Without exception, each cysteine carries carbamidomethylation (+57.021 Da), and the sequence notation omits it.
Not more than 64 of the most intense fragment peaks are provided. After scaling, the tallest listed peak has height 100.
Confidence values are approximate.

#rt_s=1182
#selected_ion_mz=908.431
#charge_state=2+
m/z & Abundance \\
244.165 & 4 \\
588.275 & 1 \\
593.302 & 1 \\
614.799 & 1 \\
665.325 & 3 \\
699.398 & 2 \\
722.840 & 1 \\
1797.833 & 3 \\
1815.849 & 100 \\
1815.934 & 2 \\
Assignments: y2 at 244.17, b5 at 588.28, y11++ at 614.80, y12++ at 665.33, y6 at 699.40, y13++ at 722.84, precursor at 1815.85
Potential peptides:
1) [-17.0265]-QFIDTGGDYHDLNLPK 0.90
Modifications: cyclisation to pyroglutamate on the N-terminus; Formula: C82H118N20O27; Calculated monoisotopic mass: 1814.8475 Da; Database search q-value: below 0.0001; Protein's organism: Saccharomyces cerevisiae; Stretches of unproven order: Q1-I3, G6-H10, D11-L14, P15-K16

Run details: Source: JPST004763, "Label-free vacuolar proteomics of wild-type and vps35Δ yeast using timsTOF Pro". Origin (species): Saccharomyces cerevisiae. Experimental condition: strain: BY4741; material: isolated vacuoles; genotype: wild type; time: stationary phase. The protein sample was treated with trypsin for digestion. The measurements were made on timsTOF Pro.